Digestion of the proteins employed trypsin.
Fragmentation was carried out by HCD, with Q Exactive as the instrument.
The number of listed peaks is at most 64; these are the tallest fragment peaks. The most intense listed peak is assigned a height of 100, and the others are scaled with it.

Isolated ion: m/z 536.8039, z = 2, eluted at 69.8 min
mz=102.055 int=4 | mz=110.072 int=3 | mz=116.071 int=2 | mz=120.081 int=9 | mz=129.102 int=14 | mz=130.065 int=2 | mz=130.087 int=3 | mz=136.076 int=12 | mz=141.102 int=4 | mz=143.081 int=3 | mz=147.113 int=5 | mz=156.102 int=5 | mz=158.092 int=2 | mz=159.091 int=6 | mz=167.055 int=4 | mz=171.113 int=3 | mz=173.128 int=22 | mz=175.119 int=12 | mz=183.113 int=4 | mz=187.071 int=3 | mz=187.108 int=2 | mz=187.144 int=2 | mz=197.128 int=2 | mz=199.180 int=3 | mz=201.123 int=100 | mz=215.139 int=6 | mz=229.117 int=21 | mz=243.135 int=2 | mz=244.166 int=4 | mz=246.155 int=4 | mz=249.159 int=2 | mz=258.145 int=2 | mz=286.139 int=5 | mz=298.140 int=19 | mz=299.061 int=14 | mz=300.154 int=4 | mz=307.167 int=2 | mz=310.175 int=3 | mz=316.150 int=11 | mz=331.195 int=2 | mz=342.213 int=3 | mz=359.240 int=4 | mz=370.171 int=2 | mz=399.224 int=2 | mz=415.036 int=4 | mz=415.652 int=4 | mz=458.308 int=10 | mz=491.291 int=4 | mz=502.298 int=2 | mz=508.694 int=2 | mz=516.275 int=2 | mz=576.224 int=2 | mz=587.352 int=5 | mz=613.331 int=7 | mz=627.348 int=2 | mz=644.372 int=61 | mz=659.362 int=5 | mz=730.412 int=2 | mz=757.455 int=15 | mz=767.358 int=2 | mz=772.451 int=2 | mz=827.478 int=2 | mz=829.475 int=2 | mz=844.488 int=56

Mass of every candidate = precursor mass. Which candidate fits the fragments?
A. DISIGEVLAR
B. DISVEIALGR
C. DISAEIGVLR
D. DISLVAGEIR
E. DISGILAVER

A
Matched fragment ions of the b and y series: 10 for A, 5 for B, 5 for C, 6 for D and 6 for E.

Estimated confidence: confident
Assigned peaks:
a2: 201.123
y6: 644.372
y8: 844.488
b2: 229.117
b3-H2O: 298.140
y7: 757.455
y1: 175.119
b3: 316.150
y4: 458.308
y5: 587.352
GEV internal: 286.139
y3: 359.240
y2: 246.155
E immonium: 102.055
IGE internal: 300.154
y3-NH3: 342.213
GE internal: 187.071
IG internal: 171.113
IGEV internal: 399.224
y1-NH3: 158.092
SIG internal: 258.145
y6-NH3: 627.348